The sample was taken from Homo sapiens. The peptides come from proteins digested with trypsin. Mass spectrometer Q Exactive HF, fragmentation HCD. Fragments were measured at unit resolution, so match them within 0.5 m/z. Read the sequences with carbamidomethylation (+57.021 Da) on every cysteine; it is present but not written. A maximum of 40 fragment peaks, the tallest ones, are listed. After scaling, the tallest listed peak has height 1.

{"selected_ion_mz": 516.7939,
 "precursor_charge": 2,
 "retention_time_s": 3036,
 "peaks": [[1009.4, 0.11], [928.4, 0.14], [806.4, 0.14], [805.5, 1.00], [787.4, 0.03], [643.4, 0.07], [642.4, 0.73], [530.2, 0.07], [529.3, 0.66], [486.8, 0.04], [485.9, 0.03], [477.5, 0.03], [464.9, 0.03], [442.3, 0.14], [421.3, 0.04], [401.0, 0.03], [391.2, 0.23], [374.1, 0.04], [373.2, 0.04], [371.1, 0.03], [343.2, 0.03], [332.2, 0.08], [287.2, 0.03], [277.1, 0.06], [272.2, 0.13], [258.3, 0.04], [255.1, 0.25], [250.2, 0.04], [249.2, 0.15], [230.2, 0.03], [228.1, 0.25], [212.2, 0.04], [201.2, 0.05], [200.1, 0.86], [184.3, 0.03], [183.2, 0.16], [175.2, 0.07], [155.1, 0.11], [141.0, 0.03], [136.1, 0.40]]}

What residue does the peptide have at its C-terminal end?
Arginine, symbol R.

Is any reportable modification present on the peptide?
No reportable modification.

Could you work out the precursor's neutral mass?
Evaluating 2 × (m/z − 1.00728) gives 1031.573 Da.

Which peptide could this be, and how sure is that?
NLYISGLPR (99%)

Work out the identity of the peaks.
136.1: imm. Y, 175.2: y1, 200.1: a2, 228.1: b2, 255.1: y2-17, 272.2: y2, 373.2: b3-18, 374.1: b3-17, 391.2: b3, 442.3: y4, 529.3: y5, 530.2: y5 M+1, 642.4: y6, 643.4: y6 M+1, 787.4: y7-18, 805.5: y7, 806.4: y7 M+1

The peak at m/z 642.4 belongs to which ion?
The peak at m/z 642.4 is assigned to y6, which represents the last 6 residues (ISGLPR), charge 1+.

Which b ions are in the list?
b2 and b3.

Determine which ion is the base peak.
The annotation at m/z 805.5 is y7, which stands for the last 7 residues (YISGLPR), charge 1+.

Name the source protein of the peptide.
ELAV-like protein 1 (ELAVL1, Q15717), residues 107 to 115.